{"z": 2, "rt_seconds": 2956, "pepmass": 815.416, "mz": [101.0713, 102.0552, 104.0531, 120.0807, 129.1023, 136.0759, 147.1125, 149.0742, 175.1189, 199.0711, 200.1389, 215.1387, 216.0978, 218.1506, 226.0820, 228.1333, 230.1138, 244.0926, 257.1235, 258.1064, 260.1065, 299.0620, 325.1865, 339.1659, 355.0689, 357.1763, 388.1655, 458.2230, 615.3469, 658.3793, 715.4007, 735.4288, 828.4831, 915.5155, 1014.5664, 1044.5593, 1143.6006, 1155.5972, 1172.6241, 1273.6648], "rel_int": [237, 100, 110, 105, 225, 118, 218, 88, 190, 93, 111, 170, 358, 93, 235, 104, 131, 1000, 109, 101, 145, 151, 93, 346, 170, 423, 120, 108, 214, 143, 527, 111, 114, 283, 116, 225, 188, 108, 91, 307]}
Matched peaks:
m/z 101.0713: imm(Q)
m/z 102.0552: imm(E)
m/z 129.1023: y1-H2O
m/z 147.1125: y1
m/z 200.1389: y2-H2O
m/z 215.1387: int IT
m/z 216.0978: a2
m/z 218.1506: y2
m/z 226.0820: b2-H2O
m/z 230.1138: int TQ
m/z 244.0926: b2
m/z 258.1064: int QE
m/z 339.1659: b3-H2O
m/z 357.1763: b3
m/z 458.2230: b4
m/z 658.3793: y6
m/z 715.4007: y7
m/z 828.4831: y8
m/z 915.5155: y9
m/z 1044.5593: y10
m/z 1155.5972: y11-NH3
m/z 1172.6241: y11
m/z 1273.6648: y12
Match: NEITQESIGPTELAK
Posterior probability: 99%
Monoisotopic mass: 1628.8257 Da
Explained intensity: 72%
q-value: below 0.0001
Observed mass: 1628.817 Da

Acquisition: Biological source: Drosophila melanogaster. Enzyme: trypsin. The mass spectrometer used was Q Exactive, with HCD as the fragmentation method.